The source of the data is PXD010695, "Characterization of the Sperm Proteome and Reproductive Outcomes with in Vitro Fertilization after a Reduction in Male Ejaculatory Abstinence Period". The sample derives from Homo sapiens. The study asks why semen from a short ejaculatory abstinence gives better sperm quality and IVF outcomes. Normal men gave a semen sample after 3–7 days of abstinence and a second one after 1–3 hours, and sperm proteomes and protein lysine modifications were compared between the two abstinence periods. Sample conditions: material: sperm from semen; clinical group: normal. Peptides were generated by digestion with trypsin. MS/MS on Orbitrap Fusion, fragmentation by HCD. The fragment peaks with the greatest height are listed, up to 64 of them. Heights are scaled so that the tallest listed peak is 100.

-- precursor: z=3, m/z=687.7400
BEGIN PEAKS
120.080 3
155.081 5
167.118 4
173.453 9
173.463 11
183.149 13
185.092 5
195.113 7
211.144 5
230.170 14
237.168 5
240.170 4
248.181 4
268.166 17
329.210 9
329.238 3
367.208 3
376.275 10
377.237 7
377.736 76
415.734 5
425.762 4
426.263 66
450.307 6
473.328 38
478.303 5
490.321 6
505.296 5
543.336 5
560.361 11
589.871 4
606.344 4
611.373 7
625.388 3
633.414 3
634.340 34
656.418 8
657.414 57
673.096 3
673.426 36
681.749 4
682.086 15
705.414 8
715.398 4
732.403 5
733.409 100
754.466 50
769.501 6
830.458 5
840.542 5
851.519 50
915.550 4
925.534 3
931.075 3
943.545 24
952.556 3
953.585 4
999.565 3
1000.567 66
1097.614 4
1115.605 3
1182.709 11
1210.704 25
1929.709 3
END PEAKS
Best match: [+229.1629]-FQEVPLGPLPPPSPK[+229.1629]
Posterior probability: 90%
Could also be: none in contention
Chemical formula: C93[13C]8H159N19[15N]2O24
Calculated monoisotopic mass: 2060.2076 Da
Explained intensity: 82%
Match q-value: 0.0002
Organism: Homo sapiens
Observed mass: 2060.198 Da
Residues the ladder does not order: none
Matched peaks:
BEGIN PEAKS
120.080 3 = imm F
155.081 5 = int. GP
167.118 4 = int. PP-CO
173.453 9 = ?
173.463 11 = ?
183.149 13 = int. PL-CO
185.092 5 = int. PS
195.113 7 = int. PP
211.144 5 = int. PL
230.170 14 = tag ion
237.168 5 = y2++
240.170 4 = ?
248.181 4 = ?
268.166 17 = int. PLG
329.210 9 = y4++
329.238 3 = ?
367.208 3 = ?
376.275 10 = y1
377.237 7 = b1
377.736 76 = y5++
415.734 5 = ?
425.762 4 = ?
426.263 66 = y6++
450.307 6 = ?
473.328 38 = y2
478.303 5 = int. PLGPL
490.321 6 = ?
505.296 5 = b2
543.336 5 = y3-NH3
560.361 11 = y3
589.871 4 = ?
606.344 4 = a3
611.373 7 = ?
625.388 3 = ?
633.414 3 = ?
634.340 34 = b3
656.418 8 = ?
657.414 57 = y4
673.096 3 = ?
673.426 36 = ?
681.749 4 = ?
682.086 15 = ?
705.414 8 = a4
715.398 4 = b4-H2O
732.403 5 = ?
733.409 100 = b4
754.466 50 = y5
769.501 6 = ?
830.458 5 = b5
840.542 5 = ?
851.519 50 = y6
915.550 4 = a6
925.534 3 = b6-H2O
931.075 3 = ?
943.545 24 = b6
952.556 3 = ?
953.585 4 = ?
999.565 3 = ?
1000.567 66 = b7
1097.614 4 = b8
1115.605 3 = ?
1182.709 11 = a9
1210.704 25 = b9
1929.709 3 = ?
END PEAKS